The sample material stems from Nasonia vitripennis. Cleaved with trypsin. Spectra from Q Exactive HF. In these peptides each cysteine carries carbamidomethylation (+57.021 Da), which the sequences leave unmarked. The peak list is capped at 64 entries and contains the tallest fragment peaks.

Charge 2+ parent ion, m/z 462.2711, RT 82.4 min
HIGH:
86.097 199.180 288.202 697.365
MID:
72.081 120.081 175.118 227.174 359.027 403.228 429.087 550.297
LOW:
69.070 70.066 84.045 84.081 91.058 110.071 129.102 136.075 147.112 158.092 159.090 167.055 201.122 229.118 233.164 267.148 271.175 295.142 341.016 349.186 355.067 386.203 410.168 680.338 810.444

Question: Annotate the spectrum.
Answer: 86.097 -> L/I immonium; 120.081 -> F immonium; 158.092 -> y1-NH3; 175.118 -> y1; 199.180 -> a2; 201.122 -> internal DL-CO; 227.174 -> b2; 229.118 -> internal DL; 267.148 -> internal FF-CO; 271.175 -> y2-NH3; 288.202 -> y2; 295.142 -> internal FF; 349.186 -> y5(2+); 386.203 -> y3-NH3; 403.228 -> y3; 410.168 -> internal FFD; 550.297 -> y4; 680.338 -> y5-NH3; 697.365 -> y5; 810.444 -> y6

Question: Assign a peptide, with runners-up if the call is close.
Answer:
- LIFFDLR	almost certain

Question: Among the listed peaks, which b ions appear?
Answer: b2.